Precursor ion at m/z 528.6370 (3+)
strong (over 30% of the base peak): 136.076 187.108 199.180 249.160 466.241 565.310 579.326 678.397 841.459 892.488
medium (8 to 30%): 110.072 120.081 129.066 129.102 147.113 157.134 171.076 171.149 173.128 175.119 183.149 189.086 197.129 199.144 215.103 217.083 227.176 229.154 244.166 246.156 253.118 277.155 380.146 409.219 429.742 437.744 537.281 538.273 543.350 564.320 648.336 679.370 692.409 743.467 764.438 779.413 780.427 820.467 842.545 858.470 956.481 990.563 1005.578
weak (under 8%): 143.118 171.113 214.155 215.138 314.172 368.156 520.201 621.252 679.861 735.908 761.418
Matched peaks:
175.119,y1
246.156,y2
409.219,y3
466.241,y4
579.326,y5
692.409,y6
820.467,y7
564.320,y10^2
679.370,y12^2
735.908,y13^2
227.176,b2
892.488,b8
1005.578,b9
437.744,b8-H2O^2
199.180,a2
368.156,internal TEH
110.072,H immonium
136.076,Y immonium
What it could be:
1. LLTEHGIQLLGYAR, probability 99%
Error: +3.8 ppm
Share of listed intensity explained: 38%
Backbone bonds with an ion: 10 of 13
Protein match: Probable HTH-type transcriptional regulator LrhA (lrhA, Q8VWE6)
Protein's organism: Escherichia coli
Observed mass: 1582.889 Da

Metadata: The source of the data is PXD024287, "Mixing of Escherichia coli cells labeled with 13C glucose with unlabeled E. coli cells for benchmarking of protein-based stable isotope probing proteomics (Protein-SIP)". Sample origin: Escherichia coli. Benchmark for protein-based stable isotope probing (Protein-SIP) algorithms. Escherichia coli was grown to near-complete labeling on M9 glucose in which 1% or 10% of the glucose was single-carbon (13C2) or fully labeled (13C1-6) 13C glucose, in triplicate cultures. Labeled cells were then mixed with unlabeled cells at fixed ratios (50% to 99% unlabeled) to test quantification of partial labeling. Recorded for this sample: strain: K-12; material: cell pellet; medium: M9 minimal medium with glucose. Proteolytic enzyme: trypsin. For these measurements the instrument was Q Exactive Plus and fragmentation was done by HCD.